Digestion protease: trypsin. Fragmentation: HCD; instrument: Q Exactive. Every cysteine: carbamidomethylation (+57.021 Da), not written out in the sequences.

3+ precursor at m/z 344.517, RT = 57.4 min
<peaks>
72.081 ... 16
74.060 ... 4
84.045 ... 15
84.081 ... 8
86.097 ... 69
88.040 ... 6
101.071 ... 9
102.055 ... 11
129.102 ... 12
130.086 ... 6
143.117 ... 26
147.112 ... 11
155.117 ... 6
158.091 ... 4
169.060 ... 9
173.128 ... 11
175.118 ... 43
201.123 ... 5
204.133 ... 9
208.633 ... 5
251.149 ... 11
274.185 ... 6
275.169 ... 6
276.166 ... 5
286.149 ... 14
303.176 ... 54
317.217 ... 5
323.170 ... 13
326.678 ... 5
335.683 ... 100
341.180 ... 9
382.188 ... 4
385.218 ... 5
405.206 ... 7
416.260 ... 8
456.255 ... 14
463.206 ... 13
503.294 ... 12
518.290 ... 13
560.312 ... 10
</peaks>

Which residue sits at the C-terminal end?
The residue is arginine (R).

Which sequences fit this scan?
RVEALCQR
Probability correct: 99%
Other possibilities: none

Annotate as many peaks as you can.
y1 (175.12), y2 (303.18), y3 (463.21), b3 (385.22), b4 (456.26), y1-NH3 (158.09), y2-NH3 (286.15), b5-H2O²⁺ (276.17), V immonium (72.08), E-H2O immonium (84.05), L/I immonium (86.10), Q immonium (101.07), E immonium (102.06)

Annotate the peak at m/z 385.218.
m/z 385.218 is b3: the first 3 residues (RVE), charge 1+.